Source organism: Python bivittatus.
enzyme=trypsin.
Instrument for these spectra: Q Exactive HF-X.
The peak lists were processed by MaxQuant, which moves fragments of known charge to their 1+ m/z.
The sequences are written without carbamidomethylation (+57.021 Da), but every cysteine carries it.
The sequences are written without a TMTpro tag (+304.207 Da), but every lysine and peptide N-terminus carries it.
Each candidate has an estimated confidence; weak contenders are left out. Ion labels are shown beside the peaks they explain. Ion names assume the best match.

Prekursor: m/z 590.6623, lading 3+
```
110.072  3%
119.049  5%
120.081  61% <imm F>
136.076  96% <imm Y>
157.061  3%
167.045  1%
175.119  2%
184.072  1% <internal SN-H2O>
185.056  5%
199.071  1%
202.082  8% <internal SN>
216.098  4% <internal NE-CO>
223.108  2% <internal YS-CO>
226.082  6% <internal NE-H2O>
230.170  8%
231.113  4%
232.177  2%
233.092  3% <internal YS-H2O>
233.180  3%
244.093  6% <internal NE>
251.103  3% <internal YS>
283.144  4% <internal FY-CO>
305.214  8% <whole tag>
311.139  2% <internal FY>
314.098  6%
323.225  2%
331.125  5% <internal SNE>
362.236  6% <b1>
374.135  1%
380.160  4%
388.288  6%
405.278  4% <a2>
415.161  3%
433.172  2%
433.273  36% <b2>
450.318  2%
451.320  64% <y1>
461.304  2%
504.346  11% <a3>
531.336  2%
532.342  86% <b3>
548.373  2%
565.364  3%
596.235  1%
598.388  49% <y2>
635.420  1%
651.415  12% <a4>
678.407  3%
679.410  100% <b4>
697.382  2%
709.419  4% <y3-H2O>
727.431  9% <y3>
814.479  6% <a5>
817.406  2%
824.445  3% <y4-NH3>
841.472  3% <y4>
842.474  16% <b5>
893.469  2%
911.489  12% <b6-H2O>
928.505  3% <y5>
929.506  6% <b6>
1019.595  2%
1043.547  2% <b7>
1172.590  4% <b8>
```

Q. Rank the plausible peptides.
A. {"GAVFYSNEFK": "confident"}

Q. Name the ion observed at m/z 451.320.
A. At m/z 451.320 the ion is y1, which denotes the last residue (K), charge 1+.

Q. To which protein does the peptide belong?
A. Saccharopine dehydrogenase-like oxidoreductase (SCCPDH, A0A9F2WF51), residues 232 to 241.